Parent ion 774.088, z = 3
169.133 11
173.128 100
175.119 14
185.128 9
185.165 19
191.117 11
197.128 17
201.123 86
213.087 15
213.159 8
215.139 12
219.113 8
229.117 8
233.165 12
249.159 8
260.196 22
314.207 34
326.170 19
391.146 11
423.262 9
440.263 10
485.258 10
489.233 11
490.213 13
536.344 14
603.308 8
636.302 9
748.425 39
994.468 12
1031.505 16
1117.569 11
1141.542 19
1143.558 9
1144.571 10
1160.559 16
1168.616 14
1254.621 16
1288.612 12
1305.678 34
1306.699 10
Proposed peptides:
1. SLLVTSSDVIHSFSVPDLYIK (0.90)
Modifications: none; Formula: C107H170N24O33; Monoisotopic mass: 2319.2362 Da; Intensity explained: 65%; Precursor neutral mass: 2319.242 Da; Termini: one end was not made by the enzyme; Residues whose order the peaks leave open: S1-L2, V4-I10, S12-V15, P16-D17, I20-K21
Annotation: 260.196: y2, 423.262: y3, 536.344: y4, 748.425: y6, 1168.616: y10, 1305.678: y11, 201.123: b2, 314.207: b3, 173.128: a2, 169.133: int. VP-CO, 185.165: int. LV-CO, 197.128: int. VP, 213.087: int. PD, 213.159: int. LV, 229.117: int. DL, 326.170: int. PDL, 391.146: int. TSSD, 489.233: int. PDLY

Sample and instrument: Taxonomy: Schistosoma mansoni. Recorded for this sample: material: male posterior third (back end); time: adult, 45 days after mouse infection; sex: male. Digestion was done with trypsin.